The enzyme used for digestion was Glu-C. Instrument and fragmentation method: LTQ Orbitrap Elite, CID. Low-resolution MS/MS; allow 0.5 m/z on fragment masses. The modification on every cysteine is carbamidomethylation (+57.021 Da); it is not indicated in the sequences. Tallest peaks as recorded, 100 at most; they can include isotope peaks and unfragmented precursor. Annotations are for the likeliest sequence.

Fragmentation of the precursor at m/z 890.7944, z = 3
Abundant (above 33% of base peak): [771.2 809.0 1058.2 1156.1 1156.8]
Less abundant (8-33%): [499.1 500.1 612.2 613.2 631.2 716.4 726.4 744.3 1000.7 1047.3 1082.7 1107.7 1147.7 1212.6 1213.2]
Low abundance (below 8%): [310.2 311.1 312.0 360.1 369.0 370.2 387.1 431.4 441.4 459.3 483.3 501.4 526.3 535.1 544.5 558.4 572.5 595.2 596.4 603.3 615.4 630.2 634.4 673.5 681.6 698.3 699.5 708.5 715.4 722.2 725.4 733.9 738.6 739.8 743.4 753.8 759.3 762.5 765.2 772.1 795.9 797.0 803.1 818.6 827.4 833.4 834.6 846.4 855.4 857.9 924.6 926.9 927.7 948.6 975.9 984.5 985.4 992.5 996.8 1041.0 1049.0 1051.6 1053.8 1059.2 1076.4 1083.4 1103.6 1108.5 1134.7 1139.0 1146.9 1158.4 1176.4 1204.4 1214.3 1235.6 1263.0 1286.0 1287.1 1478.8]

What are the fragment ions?
535.1 (y6) | 634.4 (y7 +V) | 762.5 (y8 +K) | 833.4 (y9 +A) | 948.6 (y10 +D) | 1076.4 (y11 +K) | 733.9 (y14^2 +KFD) | 1000.7 (y19^2) | 1058.2 (y20^2 +D) | 1107.7 (y21^2 +V) | 1156.1 (y22^2 +P) | 771.2 (y22^3) | 1212.6 (y23^2 +L) | 809.0 (y23^3) | 360.1 (b3 +VFL) | 744.3 (y8-H2O) | 631.2 (b17-H2O^3)

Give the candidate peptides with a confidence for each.
- VFLPVDFVTADKFDKDAKVGSATAE | 99%

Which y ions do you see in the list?
y6, y7, y8, y9, y10, y11, y14, y19, y20, y21, y22 and y23.